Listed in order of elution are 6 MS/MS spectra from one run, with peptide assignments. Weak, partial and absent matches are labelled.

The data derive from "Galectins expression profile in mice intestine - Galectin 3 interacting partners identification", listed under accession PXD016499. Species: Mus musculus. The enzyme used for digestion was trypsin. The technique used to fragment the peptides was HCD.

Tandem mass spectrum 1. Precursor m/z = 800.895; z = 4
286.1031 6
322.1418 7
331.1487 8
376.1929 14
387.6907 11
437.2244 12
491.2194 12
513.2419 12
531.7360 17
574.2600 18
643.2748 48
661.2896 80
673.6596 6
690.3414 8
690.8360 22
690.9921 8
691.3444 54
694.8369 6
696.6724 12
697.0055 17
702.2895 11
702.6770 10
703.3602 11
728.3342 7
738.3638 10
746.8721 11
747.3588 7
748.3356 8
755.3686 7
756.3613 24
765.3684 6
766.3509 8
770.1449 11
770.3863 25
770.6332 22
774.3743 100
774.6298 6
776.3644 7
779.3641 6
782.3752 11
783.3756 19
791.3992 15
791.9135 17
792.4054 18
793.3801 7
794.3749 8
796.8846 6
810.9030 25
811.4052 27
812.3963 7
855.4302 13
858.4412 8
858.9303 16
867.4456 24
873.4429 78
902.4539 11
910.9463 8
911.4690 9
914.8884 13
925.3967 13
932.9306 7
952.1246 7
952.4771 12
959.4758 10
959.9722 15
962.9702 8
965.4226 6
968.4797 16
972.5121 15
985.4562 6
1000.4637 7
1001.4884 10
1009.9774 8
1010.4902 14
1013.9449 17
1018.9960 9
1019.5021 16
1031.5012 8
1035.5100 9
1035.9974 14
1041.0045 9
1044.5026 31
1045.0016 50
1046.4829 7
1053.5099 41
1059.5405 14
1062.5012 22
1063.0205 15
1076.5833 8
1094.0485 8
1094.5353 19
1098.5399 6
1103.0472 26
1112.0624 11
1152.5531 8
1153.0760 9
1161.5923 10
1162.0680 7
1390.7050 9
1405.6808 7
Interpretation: QIHEEEIRELQSQISDTSVVLSM(cam)DNSR - 0.65
Neutral mass: 3199.551 Da
Ion assignments:
mz,ion
376.1929,y3
491.2194,y4
690.8360,y12++
812.3963,y21+++
855.4302,y22+++
766.3509,b6
1035.5100,b8
1405.6808,b11
703.3602,b11++
746.8721,b12++
810.9030,b13++
867.4456,b14++
910.9463,b15++
968.4797,b16++
1018.9960,b17++
1062.5012,b18++
1112.0624,b19++
1161.5923,b20++
1059.5405,y9-H2O
782.3752,y14-NH3++
1152.5531,y20-H2O++
748.3356,b6-H2O
694.8369,b11-NH3++
738.3638,b12-NH3++
858.4412,b14-H2O++
858.9303,b14-NH3++
902.4539,b15-NH3++
959.4758,b16-H2O++
959.9722,b16-NH3++
1009.9774,b17-H2O++
1010.4902,b17-NH3++
1053.5099,b18-H2O++
1103.0472,b19-H2O++
1153.0760,b20-NH3++
811.4052,b13++ 13C
1019.5021,b17++ 13C

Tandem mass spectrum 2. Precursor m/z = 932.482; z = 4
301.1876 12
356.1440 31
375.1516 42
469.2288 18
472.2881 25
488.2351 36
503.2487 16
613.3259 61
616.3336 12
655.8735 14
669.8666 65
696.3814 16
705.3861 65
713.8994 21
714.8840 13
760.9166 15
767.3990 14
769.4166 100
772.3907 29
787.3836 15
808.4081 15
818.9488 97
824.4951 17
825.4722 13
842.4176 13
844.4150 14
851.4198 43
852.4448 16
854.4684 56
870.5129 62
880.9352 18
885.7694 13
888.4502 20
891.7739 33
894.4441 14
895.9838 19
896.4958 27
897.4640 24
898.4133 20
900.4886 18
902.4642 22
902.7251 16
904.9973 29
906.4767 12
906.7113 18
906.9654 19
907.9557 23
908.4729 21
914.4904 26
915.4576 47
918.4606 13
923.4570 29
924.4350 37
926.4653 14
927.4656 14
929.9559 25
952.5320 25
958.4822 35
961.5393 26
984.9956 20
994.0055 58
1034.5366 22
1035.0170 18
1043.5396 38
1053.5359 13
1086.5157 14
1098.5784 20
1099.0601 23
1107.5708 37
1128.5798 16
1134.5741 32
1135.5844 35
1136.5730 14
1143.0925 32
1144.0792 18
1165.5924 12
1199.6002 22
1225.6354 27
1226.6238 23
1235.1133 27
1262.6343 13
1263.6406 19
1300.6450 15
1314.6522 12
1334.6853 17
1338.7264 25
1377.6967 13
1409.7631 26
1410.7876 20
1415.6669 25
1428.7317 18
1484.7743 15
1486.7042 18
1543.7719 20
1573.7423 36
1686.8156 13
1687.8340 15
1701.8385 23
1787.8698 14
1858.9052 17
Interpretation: KQSKPVTTPEEIAQVATISANGDKDIGNIISDAM(cam)K - 0.10; or KQSKPVTTPEEIAQVATISANGDKD(cam)IGNIISDAMK - 0.10; or KQSKPVTTPEEIAQVATISANGDKDIGNIISD(cam)AMK - 0.05; or KQSKPVTTPEEIAQVATISANGD(cam)KDIGNIISDAMK - 0.05
The peaks do not settle the modification site.
Neutral mass: 3725.899 Da
Ion assignments, assuming the first:
mz,ion
1053.5359,y30+++
1128.5798,y32+++
472.2881,b4
870.5129,b8
1225.6354,b11
613.3259,b11++
1338.7264,b12
669.8666,b12++
1409.7631,b13
705.3861,b13++
769.4166,b14++
818.9488,b15++
854.4684,b16++
904.9973,b17++
961.5393,b18++
1787.8698,y17-H2O
696.3814,b13-H2O++
895.9838,b17-H2O++
952.5320,b18-H2O++
356.1440,int. PEE
469.2288,int. PEEI

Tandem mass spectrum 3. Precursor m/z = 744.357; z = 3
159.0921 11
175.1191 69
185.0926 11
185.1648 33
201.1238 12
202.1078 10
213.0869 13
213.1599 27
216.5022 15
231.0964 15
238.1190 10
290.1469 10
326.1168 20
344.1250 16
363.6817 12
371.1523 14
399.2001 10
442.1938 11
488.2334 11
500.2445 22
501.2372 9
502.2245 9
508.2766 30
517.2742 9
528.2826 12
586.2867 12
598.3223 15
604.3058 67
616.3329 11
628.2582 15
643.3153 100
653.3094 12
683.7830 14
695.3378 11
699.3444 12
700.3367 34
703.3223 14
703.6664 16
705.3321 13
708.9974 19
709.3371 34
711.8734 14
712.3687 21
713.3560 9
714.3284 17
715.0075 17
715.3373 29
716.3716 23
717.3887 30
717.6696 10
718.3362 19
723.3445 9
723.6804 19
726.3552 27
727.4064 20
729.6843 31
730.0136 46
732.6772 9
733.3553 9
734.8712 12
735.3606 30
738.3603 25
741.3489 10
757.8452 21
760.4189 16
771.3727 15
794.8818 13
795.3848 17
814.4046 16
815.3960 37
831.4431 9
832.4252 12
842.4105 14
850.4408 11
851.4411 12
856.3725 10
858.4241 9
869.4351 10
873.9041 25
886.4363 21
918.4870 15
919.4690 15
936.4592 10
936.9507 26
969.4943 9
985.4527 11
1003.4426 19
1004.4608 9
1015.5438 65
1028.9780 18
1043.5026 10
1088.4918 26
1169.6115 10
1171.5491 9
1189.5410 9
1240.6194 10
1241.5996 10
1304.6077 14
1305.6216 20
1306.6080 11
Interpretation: not identified
Neutral mass: 2230.049 Da

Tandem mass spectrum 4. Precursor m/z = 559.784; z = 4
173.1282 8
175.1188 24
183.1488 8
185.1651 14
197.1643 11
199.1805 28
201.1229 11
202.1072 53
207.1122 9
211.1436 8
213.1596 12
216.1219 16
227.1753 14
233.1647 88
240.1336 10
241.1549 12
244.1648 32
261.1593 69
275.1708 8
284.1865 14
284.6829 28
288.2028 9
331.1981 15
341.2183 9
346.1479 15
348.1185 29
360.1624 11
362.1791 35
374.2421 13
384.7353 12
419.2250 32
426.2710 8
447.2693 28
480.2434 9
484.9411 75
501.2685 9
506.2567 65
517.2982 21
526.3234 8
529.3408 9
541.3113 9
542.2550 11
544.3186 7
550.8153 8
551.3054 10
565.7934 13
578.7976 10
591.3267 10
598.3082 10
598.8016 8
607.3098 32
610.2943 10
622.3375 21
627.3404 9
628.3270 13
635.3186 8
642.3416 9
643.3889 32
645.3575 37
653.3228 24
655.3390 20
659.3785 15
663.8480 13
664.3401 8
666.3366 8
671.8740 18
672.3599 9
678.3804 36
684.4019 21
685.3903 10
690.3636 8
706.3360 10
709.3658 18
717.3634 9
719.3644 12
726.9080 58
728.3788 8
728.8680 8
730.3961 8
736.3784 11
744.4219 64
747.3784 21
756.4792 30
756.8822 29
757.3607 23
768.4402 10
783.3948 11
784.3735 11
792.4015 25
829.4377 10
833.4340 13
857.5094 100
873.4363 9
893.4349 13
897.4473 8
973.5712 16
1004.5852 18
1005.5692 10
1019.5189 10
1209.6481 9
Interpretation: W(ox)RYPSLSLHGIEGAFSGSGAK - 0.65; or WRYP(ox)SLSLHGIEGAFSGSGAK - 0.05
The peaks do not settle the modification site.
Neutral mass: 2235.107 Da
Ion assignments, assuming the first:
mz,ion
275.1708,y3
419.2250,y5
506.2567,y6
653.3228,y7
706.3360,b5
1019.5189,b8
578.7976,b9++
607.3098,b10++
663.8480,b11++
728.3788,b12++
756.8822,b13++
792.4015,b14++
201.1229,y2-NH3
635.3186,y7-H2O
501.2685,b8-H2O++
598.3082,b10-H2O++
598.8016,b10-NH3++
655.3390,b11-NH3++
719.3644,b12-H2O++
783.3948,b14-H2O++

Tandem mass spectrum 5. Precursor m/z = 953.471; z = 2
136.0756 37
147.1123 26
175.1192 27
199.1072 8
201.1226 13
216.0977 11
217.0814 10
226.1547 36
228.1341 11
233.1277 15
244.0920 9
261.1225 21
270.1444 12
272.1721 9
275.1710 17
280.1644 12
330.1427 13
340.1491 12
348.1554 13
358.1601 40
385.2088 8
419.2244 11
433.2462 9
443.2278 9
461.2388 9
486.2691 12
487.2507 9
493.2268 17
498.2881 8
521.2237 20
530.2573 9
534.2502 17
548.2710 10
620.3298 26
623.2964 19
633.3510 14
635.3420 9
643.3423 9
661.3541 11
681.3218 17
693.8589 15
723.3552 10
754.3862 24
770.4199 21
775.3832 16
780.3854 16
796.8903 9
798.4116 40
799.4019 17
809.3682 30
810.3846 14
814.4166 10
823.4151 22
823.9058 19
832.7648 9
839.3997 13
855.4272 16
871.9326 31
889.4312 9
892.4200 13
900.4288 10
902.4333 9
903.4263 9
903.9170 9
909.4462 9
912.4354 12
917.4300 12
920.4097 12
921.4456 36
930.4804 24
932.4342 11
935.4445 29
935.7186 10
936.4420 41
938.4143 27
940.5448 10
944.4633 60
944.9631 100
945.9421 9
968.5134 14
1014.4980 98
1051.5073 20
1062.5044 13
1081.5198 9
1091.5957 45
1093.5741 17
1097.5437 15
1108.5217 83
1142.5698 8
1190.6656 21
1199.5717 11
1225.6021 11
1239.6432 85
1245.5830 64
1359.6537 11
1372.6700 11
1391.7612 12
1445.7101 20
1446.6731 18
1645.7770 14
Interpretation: YPSLSLHGIEGAFS(fo)GSGAK - 0.85
Theoretical neutral mass: 1904.9268 Da | Intensity explained: 46% | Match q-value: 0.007 | Species: Mus musculus | Neutral mass: 1904.927 Da | Residues whose order the peaks leave open: G11-A12, G15-S16, G17-A18
Ion assignments:
mz,ion
147.1123,y1
275.1710,y3
419.2244,y5
534.2502,y6
681.3218,y7
809.3682,y9
938.4143,y10
1051.5073,y11
1108.5217,y12
1245.5830,y13
623.2964,y13++
1445.7101,y15
723.3552,y15++
823.4151,y17++
871.9326,y18++
261.1225,b2
348.1554,b3
461.2388,b4
548.2710,b5
661.3541,b6
798.4116,b7
855.4272,b8
968.5134,b9
1097.5437,b10
1225.6021,b12
1372.6700,b13
201.1226,y2-NH3
920.4097,y10-H2O
814.4166,y17-H2O++
330.1427,b3-H2O
443.2278,b4-H2O
530.2573,b5-H2O
643.3423,b6-H2O
233.1277,a2
433.2462,a4
770.4199,a7
944.4633,parent-H2O++
944.9631,parent-NH3++
216.0977,int. SGA
385.2088,int. PSLS
498.2881,int. PSLSL
136.0756,immonium Y

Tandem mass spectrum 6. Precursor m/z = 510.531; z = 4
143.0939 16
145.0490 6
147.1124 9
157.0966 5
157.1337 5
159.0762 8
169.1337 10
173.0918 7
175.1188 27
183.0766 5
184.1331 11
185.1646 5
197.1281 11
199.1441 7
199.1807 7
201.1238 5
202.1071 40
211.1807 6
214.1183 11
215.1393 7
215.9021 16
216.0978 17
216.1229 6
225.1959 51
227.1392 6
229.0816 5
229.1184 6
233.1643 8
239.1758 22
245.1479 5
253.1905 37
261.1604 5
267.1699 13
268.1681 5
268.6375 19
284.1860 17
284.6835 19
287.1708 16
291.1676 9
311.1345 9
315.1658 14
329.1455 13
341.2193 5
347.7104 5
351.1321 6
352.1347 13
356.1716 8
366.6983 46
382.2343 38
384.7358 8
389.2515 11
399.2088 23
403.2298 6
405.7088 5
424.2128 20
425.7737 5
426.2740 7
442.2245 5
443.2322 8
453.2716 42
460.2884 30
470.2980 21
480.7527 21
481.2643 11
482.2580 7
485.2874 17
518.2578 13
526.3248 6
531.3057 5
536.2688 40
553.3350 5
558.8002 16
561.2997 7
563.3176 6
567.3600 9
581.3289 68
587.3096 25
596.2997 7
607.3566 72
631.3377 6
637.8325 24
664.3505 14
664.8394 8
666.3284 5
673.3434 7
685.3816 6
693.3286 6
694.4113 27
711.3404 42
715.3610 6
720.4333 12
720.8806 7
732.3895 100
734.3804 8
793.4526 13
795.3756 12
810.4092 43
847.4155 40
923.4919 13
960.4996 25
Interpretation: (+26)-LLEAQIATGGVIDPVHSHR - 0.90
Theoretical neutral mass: 2038.0960 Da | Intensity explained: 54% | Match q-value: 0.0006 | Species: Mus musculus | Neutral mass: 2038.095 Da | Residues whose order the peaks leave open: L1-L2, G10-V11, P14-V15, S17-H18
Ion assignments:
mz,ion
175.1188,y1
399.2088,y3
536.2688,y4
268.6375,y4++
732.3895,y6
366.6983,y6++
847.4155,y7
424.2128,y7++
960.4996,y8
480.7527,y8++
558.8002,y10++
587.3096,y11++
637.8325,y12++
253.1905,b2
382.2343,b3
453.2716,b4
581.3289,b5
694.4113,b6
518.2578,y4-H2O
715.3610,y6-NH3
664.3505,y13-H2O++
664.8394,y13-NH3++
563.3176,b5-H2O
225.1959,a2
553.3350,a5
157.0966,int. GV
159.0762,int. TG
169.1337,int. PV-CO
173.0918,int. AT
197.1281,int. PV
201.1238,int. ID-CO
214.1183,int. GGV
216.0978,int. TGG
229.1184,int. ID
311.1345,int. EAQ-H2O
315.1658,int. TGGV
329.1455,int. EAQ